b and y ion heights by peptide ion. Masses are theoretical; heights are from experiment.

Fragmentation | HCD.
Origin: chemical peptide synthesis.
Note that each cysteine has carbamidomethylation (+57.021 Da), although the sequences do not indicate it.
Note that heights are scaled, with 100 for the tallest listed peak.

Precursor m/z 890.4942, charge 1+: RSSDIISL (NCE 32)
219.1339	2	y2
244.1404	4	b2
331.1725	4	b3
446.1994	100	b4
559.2834	9	b5
672.3675	10	b6
759.3995	14	b7

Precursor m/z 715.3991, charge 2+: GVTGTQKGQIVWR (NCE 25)
157.0972	3	b2
175.1190	18	y1
258.1448	3	b3
361.1983	21	y2
416.2140	10	b5
460.2667	15	y3
544.2725	13	b6
558.3196	9	y9++
573.3508	10	y4
586.8304	33	y10++
628.3433	9	b12++
637.3542	100	y11++
672.3675	12	b7
686.8884	4	y12++
701.4093	4	y5
758.4308	77	y6
857.4476	4	b9
886.5258	36	y7
970.5316	10	b10
1014.5844	24	y8
1069.6000	14	b11
1115.6320	7	y9
1172.6534	11	y10
1255.6793	10	b12
1273.7012	7	y11

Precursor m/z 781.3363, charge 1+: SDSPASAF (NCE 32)
166.0863	13	y1
237.1234	9	y2
290.0983	28	b3
324.1554	15	y3
387.1510	21	b4
458.1881	26	b5
492.2453	100	y5
545.2202	30	b6
616.2573	42	b7

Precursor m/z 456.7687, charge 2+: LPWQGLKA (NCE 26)
211.1441	6	b2
218.1499	6	y2
351.7003	4	y6++
388.2554	6	y4
397.2234	2	b3
400.2267	100	y7++
516.3140	7	y5
525.2820	2	b4
582.3035	8	b5
695.3875	7	b6
702.3933	24	y6
799.4461	28	y7
823.4825	1	b7

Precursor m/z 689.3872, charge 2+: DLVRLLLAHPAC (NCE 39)
179.0485	75	y1
229.1183	8	b2
250.0856	63	y2
328.1867	3	b3
347.1384	100	y3
355.7316	1	b6++
412.2737	1	b7++
484.1973	3	y4
484.2878	9	b4
516.3217	11	b9++
555.2344	1	y5
564.8480	2	b10++
597.3719	4	b5
600.3666	2	b11++
710.4559	8	b6
823.5400	17	b7
894.5771	54	b8
1031.6360	31	b9

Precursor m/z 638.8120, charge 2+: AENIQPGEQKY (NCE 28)
182.0812	2	y1
201.0870	22	b2
310.1761	9	y2
315.1299	60	b3
428.2140	31	b4
438.2347	6	y3
538.7722	2	y9++
556.2725	11	b5
567.2773	2	y4
624.2988	4	y5
721.3515	100	y6
839.3893	1	b8
849.4101	12	y7
962.4942	6	y8
1076.5371	9	y9

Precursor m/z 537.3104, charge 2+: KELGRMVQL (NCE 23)
132.1019	8	y1
258.1448	6	b2
260.1605	15	y2
371.2289	7	b3
407.7338	4	b7++
471.7631	100	b8++
473.2629	3	y8++
703.3920	22	y6
715.3920	3	b6
814.4604	27	b7
816.4760	70	y7
942.5189	5	b8
945.5186	80	y8

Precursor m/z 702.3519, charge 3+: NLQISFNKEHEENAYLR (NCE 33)
175.1190	22	y1
228.1343	33	b2
288.2030	4	y2
356.1928	49	b3
451.2664	10	y3
469.2769	1	b4
516.2489	10	y8++
522.3035	7	y4
580.7702	3	y9++
636.3464	16	y5
644.8177	10	y10++
701.8391	37	y11++
765.3890	25	y6
775.3734	27	y12++
818.8893	100	y13++
875.4314	78	y14++
894.4316	34	y7
939.4607	31	y15++
1031.4905	52	y8
1160.5331	28	y9
1288.6281	7	y10
1402.6710	3	y11

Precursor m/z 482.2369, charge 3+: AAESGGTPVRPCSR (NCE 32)
143.0815	23	b2
175.1190	2	y1
272.1241	3	b3
338.1714	1	y5++
436.2320	25	y7++
486.7558	3	y8++
515.2665	10	y9++
519.2344	6	y4
543.7773	41	y10++
587.2933	100	y11++
592.2798	2	b12++
651.8146	73	y12++
687.3331	11	y13++

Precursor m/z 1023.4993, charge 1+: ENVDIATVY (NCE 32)
182.0812	5	y1
244.0928	88	b2
281.1496	8	y2
343.1612	43	b3
458.1881	100	b4
571.2722	38	b5
642.3093	14	b6
743.3570	8	b7
842.4254	4	b8